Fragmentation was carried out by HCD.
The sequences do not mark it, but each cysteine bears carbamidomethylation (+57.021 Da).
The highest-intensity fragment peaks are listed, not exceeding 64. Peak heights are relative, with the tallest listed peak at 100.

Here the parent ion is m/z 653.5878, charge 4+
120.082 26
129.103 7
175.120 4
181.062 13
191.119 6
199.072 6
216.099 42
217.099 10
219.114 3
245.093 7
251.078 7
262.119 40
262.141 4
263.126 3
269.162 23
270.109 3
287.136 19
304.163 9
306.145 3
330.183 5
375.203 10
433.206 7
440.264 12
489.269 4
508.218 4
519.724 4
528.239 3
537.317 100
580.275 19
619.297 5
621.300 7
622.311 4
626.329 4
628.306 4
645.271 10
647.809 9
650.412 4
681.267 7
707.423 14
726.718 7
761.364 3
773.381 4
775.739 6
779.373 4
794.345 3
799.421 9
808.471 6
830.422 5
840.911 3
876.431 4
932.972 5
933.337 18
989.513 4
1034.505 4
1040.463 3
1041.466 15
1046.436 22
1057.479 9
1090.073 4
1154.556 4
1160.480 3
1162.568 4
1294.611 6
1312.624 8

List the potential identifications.
SQAFSLILAHHIMGAGFGFHNIKD [99%]

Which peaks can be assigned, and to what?
120.082 is F immonium | 199.072 is b2-17 | 216.099 is b2 | 262.119 is internal-GFG | 262.141 is y2 | 270.109 is b3-17 | 287.136 is b3 | 306.145 is internal-AFS | 489.269 is y4 | 622.311 is y17^3 | 626.329 is y5 | 726.718 is y20^3 | 775.739 is y21^3 | 799.421 is y22^3 | 830.422 is y7 | 840.911 is y15^2 | 876.431 is y16^2 | 932.972 is y17^2 | 989.513 is y18^2 | 1034.505 is y9 | 1162.568 is y11

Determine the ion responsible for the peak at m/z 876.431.
Peak m/z 876.431 -> y16^2: the last 16 residues (AHHIMGAGFGFHNIKD), charge 2+.

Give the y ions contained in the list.
y2, y4, y5, y7, y9, y11, y15, y16, y17, y18, y20, y21 and y22.

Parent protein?
Toll-like receptor 5 (TLR5, O60602), residues 253 to 276.

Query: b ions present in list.
b2 and b3.